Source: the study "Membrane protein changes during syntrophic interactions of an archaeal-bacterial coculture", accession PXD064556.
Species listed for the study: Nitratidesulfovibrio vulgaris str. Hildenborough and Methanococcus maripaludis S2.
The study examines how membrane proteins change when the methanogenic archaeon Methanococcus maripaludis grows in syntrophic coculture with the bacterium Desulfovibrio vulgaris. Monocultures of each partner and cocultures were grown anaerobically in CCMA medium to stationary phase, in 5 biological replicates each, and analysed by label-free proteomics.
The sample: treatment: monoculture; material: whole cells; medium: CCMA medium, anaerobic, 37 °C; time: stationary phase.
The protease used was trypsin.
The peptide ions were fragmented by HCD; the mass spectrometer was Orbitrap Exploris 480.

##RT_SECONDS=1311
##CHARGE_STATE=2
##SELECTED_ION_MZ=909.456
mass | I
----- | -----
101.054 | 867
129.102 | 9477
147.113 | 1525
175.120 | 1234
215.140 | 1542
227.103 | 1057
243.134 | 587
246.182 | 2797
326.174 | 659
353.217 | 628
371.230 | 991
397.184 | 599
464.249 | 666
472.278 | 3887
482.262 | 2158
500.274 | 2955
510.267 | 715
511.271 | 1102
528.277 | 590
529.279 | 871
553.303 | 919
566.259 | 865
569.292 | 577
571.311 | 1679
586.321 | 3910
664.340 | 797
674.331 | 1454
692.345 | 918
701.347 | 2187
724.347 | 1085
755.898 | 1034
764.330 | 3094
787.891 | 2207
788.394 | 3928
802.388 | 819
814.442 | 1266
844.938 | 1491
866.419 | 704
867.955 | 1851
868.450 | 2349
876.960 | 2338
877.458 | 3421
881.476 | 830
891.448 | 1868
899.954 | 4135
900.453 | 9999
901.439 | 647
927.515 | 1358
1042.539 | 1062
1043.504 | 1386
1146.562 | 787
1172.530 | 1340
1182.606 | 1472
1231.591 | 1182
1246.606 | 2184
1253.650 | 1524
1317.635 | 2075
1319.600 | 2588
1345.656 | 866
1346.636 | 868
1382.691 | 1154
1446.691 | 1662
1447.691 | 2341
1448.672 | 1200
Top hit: EIKKFESFKDFEDR
Probability correct: 95%
Mods: none
Chemical formula: C83H124N20O26
Bonds covered: 7 of 13
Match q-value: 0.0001
Measured neutral mass: 1816.897 Da
Order not fixed by the main ion series: E6-D10, F11-D13
Labelled peaks: precursor-H2O²⁺ at 900.453, y12²⁺ at 788.394, y10 at 1319.600, y11 at 1447.691, a2 at 215.140, y13²⁺ at 844.938, y9 at 1172.530, y1 at 175.120, b11-NH3 at 1382.691, y11²⁺ at 724.347, b3 at 371.230, y4 at 566.259, b3-H2O at 353.217, b2 at 243.134
Likely interfering peptide: ELKEAGM[Oxidation]DLIDNPEVK [z=2] - y1 at 147.113, y2 at 246.182, y4 at 472.278, b4 at 500.274, b5 at 571.311, y5 at 586.321, y6 at 701.347, y8 at 927.515, y9 at 1042.539, b11 at 1231.591, y11 at 1246.606, y12 at 1317.635, y13 at 1446.691